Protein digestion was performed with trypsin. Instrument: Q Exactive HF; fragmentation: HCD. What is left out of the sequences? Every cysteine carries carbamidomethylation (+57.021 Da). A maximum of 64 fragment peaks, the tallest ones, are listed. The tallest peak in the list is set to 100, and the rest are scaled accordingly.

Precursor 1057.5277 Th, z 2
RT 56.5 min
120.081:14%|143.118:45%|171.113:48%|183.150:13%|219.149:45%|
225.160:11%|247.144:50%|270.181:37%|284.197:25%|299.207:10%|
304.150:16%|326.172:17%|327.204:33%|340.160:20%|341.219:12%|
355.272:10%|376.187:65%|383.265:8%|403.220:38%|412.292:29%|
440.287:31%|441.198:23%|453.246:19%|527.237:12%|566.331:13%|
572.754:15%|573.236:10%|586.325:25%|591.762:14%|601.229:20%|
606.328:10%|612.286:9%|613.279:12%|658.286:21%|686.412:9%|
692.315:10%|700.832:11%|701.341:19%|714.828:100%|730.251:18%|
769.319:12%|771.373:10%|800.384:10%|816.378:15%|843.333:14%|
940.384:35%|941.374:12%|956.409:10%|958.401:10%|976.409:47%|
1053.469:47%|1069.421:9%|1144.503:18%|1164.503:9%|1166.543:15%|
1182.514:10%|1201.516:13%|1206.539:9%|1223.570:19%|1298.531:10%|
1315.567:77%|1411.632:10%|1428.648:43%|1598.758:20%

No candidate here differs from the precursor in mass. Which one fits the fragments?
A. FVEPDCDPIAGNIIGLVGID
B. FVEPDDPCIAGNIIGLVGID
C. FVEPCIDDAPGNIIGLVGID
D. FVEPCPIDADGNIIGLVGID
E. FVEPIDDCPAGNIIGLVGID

FVEPIDDCPAGNIIGLVGID, listed as E. b and y ions that find a matching peak: 10 for A, 10 for B, 11 for C, 10 for D and 14 for E.

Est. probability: 99%
Explained peaks:
* 1315.567 = b(12)+
* 376.187 = b(3)+
* 247.144 = b(2)+
* 976.409 = b(8)+
* 219.149 = a(2)+
* 1428.648 = b(13)+
* 403.220 = y(4)+
* 270.181 = internal-GLV
* 327.204 = internal-GLVG
* 586.325 = b(5)+
* 284.197 = internal-IIG
* 441.198 = internal-PIDD
* 1598.758 = b(15)+
* 601.229 = internal-PIDDC
* 340.160 = internal-PAGN
* 701.341 = b(6)+
* 453.246 = internal-PAGNI
* 1144.503 = b(10)+
* 326.172 = internal-VEP
* 304.150 = y(3)+
* 816.378 = b(7)+
* 120.081 = immonium F
* 1201.516 = b(11)+
* 566.331 = internal-PAGNII
* 341.219 = internal-NII
* 1411.632 = b(13)-NH3+
* 1298.531 = b(12)-NH3+
* 958.401 = b(8)-H2O+
* 686.412 = y(7)+
* 383.265 = internal-IGLV